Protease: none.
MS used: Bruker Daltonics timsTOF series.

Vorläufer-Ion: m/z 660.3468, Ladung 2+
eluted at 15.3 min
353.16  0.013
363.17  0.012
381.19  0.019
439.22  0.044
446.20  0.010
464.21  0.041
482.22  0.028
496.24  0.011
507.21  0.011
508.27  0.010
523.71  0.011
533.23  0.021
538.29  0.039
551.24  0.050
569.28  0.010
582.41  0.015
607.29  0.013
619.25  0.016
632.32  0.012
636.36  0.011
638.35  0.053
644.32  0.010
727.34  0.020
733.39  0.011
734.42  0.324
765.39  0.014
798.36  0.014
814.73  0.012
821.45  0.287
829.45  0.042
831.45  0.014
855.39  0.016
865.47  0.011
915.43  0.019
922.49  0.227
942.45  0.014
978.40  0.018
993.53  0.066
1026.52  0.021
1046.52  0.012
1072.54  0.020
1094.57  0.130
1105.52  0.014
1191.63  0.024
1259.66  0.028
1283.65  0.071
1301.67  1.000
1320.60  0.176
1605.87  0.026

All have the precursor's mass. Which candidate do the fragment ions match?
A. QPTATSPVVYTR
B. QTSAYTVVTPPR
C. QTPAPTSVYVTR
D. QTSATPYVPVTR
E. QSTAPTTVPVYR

Candidate A, QPTATSPVVYTR.

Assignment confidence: firm, 99%
Marked peaks: {"y3": 439.22, "b5-NH3": 482.22, "y4": 538.29, "y6": 734.42, "y7": 821.45, "y8": 922.49, "y9": 993.53, "b10-H2O": 1026.52, "y10": 1094.57, "y11": 1191.63}